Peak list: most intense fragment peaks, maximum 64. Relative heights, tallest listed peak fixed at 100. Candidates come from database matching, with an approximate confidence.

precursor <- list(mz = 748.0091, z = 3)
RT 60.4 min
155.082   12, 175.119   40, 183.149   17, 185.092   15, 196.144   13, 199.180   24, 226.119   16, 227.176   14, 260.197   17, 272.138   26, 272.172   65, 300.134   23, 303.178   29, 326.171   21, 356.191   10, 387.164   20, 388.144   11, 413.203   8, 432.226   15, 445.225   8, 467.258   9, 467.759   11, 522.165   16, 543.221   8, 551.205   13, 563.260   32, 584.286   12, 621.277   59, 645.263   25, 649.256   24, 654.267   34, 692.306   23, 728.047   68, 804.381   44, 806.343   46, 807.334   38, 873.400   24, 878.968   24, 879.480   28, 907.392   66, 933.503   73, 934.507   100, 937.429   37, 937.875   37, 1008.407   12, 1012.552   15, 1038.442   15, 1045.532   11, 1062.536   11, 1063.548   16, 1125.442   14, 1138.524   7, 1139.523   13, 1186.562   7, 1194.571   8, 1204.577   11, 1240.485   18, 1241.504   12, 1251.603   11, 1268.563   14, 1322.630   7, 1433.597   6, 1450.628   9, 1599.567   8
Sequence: SGQDYKIPIDSMTNEMEQR - firm
Calculated mass: 2241.0042 Da | Backbone bonds with an ion: 13 of 18 | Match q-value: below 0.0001 | Protein's organism: Mus musculus | Observed mass: 2241.005 Da
Interpreted peaks:
- 175.119: y_1
- 303.178: y_2
- 432.226: y_3
- 563.260: y_4
- 692.306: y_5
- 806.343: y_6
- 907.392: y_7
- 1038.442: y_8
- 1240.485: y_10
- 1450.628: y_12
- 388.144: b_4
- 551.205: b_5
- 445.225: b_8²⁺
- 1204.577: b_11
- 1433.597: y_12-NH3
- 1186.562: b_11-H2O
- 326.171: internal PID
- 413.203: internal PIDS

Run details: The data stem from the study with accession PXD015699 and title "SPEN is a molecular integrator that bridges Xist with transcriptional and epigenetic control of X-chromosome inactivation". The analysed material came from Mus musculus. Sample details: material: nuclear extract; extract: GFP-trap immunoprecipitate. The sample was digested using trypsin. Spectra were recorded on Q Exactive HF-X using HCD fragmentation.